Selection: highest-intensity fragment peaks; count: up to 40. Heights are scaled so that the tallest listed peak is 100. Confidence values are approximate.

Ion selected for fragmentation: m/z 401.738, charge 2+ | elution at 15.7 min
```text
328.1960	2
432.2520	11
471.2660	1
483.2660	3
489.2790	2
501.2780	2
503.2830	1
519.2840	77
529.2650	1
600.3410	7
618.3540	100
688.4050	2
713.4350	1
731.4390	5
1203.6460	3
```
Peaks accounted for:
432.2520,y4
519.2840,y5
618.3540,y6
731.4390,y7
328.1960,y3-NH3
501.2780,y5-H2O
600.3410,y6-H2O
713.4350,y7-H2O
Best match: ALVSSLGR
P(correct): 0.99
Next best: none close
Modifications: none
Chemical formula: C34H63N11O11
Monoisotopic mass: 801.4709 Da
Share of listed intensity explained: 94%
From protein: FAD-binding FR-type domain-containing protein (PDIGIT_LOCUS2282, A0A9W4U7T9)
Position in protein: 660-667
Species: Periconia digitata
Measured neutral mass: 801.461 Da
Stretches of unproven order: S5-R8

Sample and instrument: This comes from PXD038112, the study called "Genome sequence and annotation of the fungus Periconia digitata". Sample source (organism): Periconia digitata. The sample: strain: Y3 (CNCM I-4278); material: mycelium. Cleavage enzyme: trypsin. The instrument in this experiment was timsTOF Pro.